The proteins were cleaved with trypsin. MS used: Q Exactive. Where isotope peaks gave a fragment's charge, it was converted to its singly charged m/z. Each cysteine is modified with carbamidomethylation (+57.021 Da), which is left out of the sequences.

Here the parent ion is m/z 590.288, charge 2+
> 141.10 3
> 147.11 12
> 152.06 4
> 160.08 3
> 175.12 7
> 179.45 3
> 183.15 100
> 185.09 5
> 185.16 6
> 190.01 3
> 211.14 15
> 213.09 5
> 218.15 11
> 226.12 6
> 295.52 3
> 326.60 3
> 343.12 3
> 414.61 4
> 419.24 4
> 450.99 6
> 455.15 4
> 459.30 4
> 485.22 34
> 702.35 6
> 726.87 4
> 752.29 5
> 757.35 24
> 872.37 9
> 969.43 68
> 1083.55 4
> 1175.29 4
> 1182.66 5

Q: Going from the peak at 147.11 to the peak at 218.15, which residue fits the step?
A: Observed 71.04, residue mass 71.04, matched to alanine (A).

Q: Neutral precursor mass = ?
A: 1178.561 Da. Working: subtract the proton mass 1.00728 from the m/z, then multiply by 2.

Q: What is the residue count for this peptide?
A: Its length is 10 residues.

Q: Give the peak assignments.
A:
mz,ion
147.11,y1
183.15,a2
185.09,int(PD-CO)
211.14,b2
213.09,int(PD)
218.15,y2
485.22,y8++
752.29,int(PDYFND)
757.35,y6
872.37,y7
969.43,y8

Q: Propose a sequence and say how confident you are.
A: PIPDYFNDAK - very strong

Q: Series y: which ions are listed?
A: y1, y2, y6, y7 and y8.

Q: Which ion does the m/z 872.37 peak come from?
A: The ion at m/z 872.37 is y7, corresponding to the last 7 residues (DYFNDAK), charge 1+.